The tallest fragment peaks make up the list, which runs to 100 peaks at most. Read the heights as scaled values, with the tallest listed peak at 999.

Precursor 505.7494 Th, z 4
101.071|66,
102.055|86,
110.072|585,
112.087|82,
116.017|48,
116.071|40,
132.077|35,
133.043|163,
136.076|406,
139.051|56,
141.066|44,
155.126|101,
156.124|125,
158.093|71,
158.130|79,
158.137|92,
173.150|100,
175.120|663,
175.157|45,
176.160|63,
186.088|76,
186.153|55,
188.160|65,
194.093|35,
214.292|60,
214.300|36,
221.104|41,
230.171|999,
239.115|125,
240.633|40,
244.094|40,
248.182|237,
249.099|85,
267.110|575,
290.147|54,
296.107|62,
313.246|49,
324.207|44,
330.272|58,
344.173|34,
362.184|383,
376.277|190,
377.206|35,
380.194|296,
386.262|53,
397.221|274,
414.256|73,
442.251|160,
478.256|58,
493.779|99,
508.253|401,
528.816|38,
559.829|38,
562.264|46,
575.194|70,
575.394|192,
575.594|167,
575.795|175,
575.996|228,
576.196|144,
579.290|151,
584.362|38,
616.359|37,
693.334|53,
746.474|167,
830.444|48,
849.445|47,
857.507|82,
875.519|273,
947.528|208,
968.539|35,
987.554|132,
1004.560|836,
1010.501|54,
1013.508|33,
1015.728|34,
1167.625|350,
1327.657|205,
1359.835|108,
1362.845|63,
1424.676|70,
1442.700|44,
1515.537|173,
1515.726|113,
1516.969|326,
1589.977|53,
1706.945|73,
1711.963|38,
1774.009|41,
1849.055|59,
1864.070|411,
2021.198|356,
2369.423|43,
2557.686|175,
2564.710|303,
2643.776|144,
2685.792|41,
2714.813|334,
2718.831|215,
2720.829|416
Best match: HELQANC[+57.0215]YEEVK[+229.1629]DR (almost certain, 99%)
PTMs: carbamidomethylation on C7 and a TMT 6/10/11-plex tag on K12
Molecular formula: C82[13C]4H135N24[15N]O29S
Precursor error: +0.1 ppm
Bond coverage: 12 of 13
Protein: Cofilin-1 (CFL1, P23528)
Protein positions: 133-146
Measured neutral mass: 2018.968 Da
Labelled peaks: 175.12 -> y1 +R | 290.15 -> y2 +D | 324.21 -> y3^2 +K[+229.1629] | 746.47 -> y4 +V | 875.52 -> y5 +E | 1004.56 -> y6 +E | 1167.63 -> y7 +Y | 1327.66 -> y8 +C[+57.0215] | 267.11 -> b2 +HE | 380.19 -> b3 +L | 508.25 -> b4 +Q | 579.29 -> b5 +A | 693.33 -> b6 +N | 158.09 -> y1-NH3 | 857.51 -> y5-H2O | 493.78 -> y6-H2O^2 | 1424.68 -> y9-NH3 | 249.10 -> b2-H2O | 362.18 -> b3-H2O | 562.26 -> b5-NH3 | 239.12 -> a2 | 1010.50 -> precursor^2 | 186.09 -> internal AN | 101.07 -> Q immonium | 102.06 -> E immonium | 110.07 -> H immonium | 112.09 -> R-NH3 immonium | 133.04 -> C(cam) immonium | 136.08 -> Y immonium | 230.17 -> whole tag

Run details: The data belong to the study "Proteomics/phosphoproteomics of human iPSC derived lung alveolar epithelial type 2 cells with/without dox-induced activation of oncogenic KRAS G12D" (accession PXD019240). Biological source: Homo sapiens. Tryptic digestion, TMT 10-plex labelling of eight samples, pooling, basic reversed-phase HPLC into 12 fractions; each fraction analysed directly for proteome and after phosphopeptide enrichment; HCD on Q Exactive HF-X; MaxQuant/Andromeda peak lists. Conditions of this sample: strain: iPSC line with NKX2-1 GFP and SFTPC tdTomato reporters; material: iPSC-derived alveolar epithelial type 2 cells; genotype: doxycycline-inducible KRAS G12D in AAVS1; extract: whole proteome; tmt mix: doxycycline vs vehicle. Peptides were generated by digestion with trypsin. Instrument: Q Exactive HF-X. The peak lists were processed by MaxQuant, which moves fragments of known charge to their 1+ m/z.